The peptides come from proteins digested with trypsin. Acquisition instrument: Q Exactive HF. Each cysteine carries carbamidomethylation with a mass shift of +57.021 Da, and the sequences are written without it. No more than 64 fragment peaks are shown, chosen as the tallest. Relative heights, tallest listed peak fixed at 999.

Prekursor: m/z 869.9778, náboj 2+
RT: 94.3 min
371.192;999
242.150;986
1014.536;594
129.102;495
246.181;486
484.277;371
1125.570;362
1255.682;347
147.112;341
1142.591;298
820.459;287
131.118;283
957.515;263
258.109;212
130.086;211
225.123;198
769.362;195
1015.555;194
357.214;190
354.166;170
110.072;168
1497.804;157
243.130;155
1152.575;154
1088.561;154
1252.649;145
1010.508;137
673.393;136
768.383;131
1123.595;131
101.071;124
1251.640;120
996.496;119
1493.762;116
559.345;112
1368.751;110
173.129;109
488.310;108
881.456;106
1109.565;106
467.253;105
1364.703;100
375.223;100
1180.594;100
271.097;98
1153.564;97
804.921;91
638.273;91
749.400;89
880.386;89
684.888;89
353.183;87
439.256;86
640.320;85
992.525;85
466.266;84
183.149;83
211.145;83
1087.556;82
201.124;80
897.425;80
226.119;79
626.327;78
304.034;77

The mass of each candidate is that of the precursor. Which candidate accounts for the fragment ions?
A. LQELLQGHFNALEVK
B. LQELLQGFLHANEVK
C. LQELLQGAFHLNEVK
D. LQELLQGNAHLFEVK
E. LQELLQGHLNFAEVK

Best fit: A

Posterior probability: 0.99
Fragment annotation: imm(Q) = 101.07, imm(H) = 110.07, y1-18 = 129.10, y1-17 = 130.09, y1 = 147.11, b2-17 = 225.12, b2 = 242.15, y2 = 246.18, int QE = 258.11, b3-18 = 353.18, b3-17 = 354.17, y3-18 = 357.21, b3 = 371.19, y3 = 375.22, b4-18 = 466.27, b4-17 = 467.25, b4 = 484.28, y4 = 488.31, y5 = 559.35, b11^2+ = 626.33, y6 = 673.39, y12^2+ = 684.89, y13^2+ = 749.40, y14-17^2+ = 804.92, y7 = 820.46, y8 = 957.52, y9 = 1014.54, y10-17 = 1125.57, y10 = 1142.59, b10 = 1180.59, b11 = 1251.64, b11 isotope = 1252.65, y11 = 1255.68, y12 = 1368.75, b13 = 1493.76, y13 = 1497.80